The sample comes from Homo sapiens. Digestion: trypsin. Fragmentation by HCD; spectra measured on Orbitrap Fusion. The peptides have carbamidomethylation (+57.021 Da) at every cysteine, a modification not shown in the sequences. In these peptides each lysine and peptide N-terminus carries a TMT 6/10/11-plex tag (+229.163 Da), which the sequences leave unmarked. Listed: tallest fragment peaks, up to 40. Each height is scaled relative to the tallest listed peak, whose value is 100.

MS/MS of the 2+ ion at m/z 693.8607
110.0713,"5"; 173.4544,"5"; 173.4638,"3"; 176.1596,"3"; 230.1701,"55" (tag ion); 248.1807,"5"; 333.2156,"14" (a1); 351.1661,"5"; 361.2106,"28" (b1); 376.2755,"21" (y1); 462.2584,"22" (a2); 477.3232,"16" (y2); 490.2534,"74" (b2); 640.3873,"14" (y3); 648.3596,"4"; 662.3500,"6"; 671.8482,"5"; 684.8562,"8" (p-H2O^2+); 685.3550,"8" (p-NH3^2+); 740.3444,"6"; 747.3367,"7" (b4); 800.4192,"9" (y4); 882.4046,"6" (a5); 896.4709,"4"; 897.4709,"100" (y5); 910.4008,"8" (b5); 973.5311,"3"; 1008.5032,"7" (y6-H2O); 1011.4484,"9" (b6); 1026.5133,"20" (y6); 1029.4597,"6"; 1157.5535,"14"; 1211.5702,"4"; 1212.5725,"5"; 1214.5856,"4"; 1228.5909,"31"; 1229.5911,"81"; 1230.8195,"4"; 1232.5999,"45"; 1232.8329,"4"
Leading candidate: MEPCYTK, confident, 99%
Mods: only the fixed ones
Elemental formula: C55[13C]8H101N11[15N]2O17S2
Precursor error: -1.5 ppm
From protein: Protein Niban 1 (NIBAN1, Q9BZQ8)
Organism: Homo sapiens
Order not shown by the fragments: none